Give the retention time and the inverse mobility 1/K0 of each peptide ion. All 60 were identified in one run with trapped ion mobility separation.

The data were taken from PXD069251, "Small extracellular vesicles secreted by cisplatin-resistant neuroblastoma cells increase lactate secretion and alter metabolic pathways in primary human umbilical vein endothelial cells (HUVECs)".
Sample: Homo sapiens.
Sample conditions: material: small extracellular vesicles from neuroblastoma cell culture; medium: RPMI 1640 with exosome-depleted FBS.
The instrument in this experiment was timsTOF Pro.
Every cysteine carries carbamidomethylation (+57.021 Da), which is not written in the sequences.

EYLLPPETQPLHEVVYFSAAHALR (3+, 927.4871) RT 46.3 min; 1/K0 = 1.121
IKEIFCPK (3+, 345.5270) RT 17.2 min; 1/K0 = 0.713
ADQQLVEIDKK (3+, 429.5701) RT 15.5 min; 1/K0 = 0.717
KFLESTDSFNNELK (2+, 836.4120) RT 26.9 min; 1/K0 = 1.064
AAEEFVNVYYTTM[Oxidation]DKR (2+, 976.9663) RT 29.0 min; 1/K0 = 1.215
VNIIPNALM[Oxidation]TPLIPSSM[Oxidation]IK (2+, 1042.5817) RT 48.8 min; 1/K0 = 1.206
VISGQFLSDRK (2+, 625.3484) RT 18.7 min; 1/K0 = 0.937
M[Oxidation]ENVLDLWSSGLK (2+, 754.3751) RT 47.4 min; 1/K0 = 1.014
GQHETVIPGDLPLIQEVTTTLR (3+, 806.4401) RT 52.7 min; 1/K0 = 0.946
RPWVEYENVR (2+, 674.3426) RT 20.9 min; 1/K0 = 0.973
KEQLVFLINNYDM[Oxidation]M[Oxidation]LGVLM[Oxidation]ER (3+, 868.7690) RT 47.8 min; 1/K0 = 0.980
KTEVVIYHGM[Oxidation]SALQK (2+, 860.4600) RT 15.6 min; 1/K0 = 1.161
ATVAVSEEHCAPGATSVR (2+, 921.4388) RT 15.5 min; 1/K0 = 1.165
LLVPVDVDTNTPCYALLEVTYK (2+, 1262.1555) RT 54.0 min; 1/K0 = 1.327
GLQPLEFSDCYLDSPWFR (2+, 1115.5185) RT 55.6 min; 1/K0 = 1.218
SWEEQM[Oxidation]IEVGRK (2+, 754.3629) RT 19.5 min; 1/K0 = 1.012
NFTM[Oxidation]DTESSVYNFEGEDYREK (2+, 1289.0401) RT 30.4 min; 1/K0 = 1.276
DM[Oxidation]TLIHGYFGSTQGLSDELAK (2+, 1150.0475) RT 39.9 min; 1/K0 = 1.258
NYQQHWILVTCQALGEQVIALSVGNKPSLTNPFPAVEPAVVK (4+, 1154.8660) RT 56.6 min; 1/K0 = 1.316
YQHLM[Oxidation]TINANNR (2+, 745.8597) RT 12.4 min; 1/K0 = 1.014
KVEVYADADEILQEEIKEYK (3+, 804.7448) RT 41.8 min; 1/K0 = 1.023
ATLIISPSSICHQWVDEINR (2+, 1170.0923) RT 44.7 min; 1/K0 = 1.250
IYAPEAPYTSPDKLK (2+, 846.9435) RT 25.1 min; 1/K0 = 1.102
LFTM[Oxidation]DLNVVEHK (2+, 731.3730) RT 28.6 min; 1/K0 = 1.047
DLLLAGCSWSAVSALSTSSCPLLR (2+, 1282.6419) RT 57.2 min; 1/K0 = 1.331
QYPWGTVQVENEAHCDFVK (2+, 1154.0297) RT 34.5 min; 1/K0 = 1.264
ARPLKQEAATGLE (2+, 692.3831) RT 13.0 min; 1/K0 = 0.972
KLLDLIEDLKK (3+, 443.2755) RT 37.2 min; 1/K0 = 0.768
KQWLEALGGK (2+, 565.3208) RT 25.0 min; 1/K0 = 0.880
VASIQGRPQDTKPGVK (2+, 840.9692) RT 10.3 min; 1/K0 = 1.098
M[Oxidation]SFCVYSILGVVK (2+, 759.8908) RT 50.0 min; 1/K0 = 1.030
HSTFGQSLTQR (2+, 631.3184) RT 13.2 min; 1/K0 = 0.942
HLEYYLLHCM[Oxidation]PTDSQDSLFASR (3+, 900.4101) RT 36.0 min; 1/K0 = 0.985
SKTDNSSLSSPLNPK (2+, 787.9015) RT 15.7 min; 1/K0 = 1.033
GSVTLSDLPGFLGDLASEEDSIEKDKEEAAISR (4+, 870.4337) RT 52.9 min; 1/K0 = 1.051
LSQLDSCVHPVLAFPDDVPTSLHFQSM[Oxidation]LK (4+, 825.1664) RT 45.5 min; 1/K0 = 1.077
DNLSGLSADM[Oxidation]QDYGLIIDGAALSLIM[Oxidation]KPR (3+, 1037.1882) RT 56.0 min; 1/K0 = 1.218
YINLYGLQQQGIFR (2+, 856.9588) RT 44.8 min; 1/K0 = 1.099
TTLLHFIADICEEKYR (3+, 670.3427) RT 41.1 min; 1/K0 = 0.932
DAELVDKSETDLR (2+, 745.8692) RT 20.7 min; 1/K0 = 1.057
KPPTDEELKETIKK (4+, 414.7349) RT 11.7 min; 1/K0 = 0.762
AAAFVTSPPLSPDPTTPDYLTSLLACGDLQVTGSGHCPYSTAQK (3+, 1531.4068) RT 54.4 min; 1/K0 = 1.196
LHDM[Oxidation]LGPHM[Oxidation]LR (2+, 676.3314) RT 12.0 min; 1/K0 = 0.982
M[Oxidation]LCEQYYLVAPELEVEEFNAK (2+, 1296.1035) RT 50.5 min; 1/K0 = 1.332
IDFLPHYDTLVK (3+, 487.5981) RT 38.8 min; 1/K0 = 0.859
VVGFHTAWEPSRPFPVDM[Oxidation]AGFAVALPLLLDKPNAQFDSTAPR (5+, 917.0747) RT 53.6 min; 1/K0 = 1.126
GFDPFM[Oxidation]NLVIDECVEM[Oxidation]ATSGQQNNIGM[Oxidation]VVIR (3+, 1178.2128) RT 55.0 min; 1/K0 = 1.119
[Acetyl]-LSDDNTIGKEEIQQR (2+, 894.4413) RT 20.8 min; 1/K0 = 1.100
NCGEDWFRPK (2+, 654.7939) RT 20.9 min; 1/K0 = 0.962
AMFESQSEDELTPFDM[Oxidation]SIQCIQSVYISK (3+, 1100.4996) RT 53.3 min; 1/K0 = 1.063
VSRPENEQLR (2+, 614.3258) RT 9.7 min; 1/K0 = 0.927
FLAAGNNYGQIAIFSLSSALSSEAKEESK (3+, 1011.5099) RT 52.9 min; 1/K0 = 1.241
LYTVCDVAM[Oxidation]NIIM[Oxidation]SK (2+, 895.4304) RT 43.4 min; 1/K0 = 1.107
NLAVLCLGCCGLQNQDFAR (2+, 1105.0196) RT 43.5 min; 1/K0 = 1.217
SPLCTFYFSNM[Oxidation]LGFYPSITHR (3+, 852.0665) RT 48.4 min; 1/K0 = 0.987
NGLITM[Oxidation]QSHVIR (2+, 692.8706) RT 17.6 min; 1/K0 = 1.027
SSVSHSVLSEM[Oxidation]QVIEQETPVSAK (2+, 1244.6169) RT 30.2 min; 1/K0 = 1.257
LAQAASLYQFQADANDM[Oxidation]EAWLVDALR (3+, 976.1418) RT 57.0 min; 1/K0 = 1.037
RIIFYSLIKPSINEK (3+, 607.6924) RT 34.3 min; 1/K0 = 0.926
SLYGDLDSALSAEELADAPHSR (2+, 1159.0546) RT 42.5 min; 1/K0 = 1.313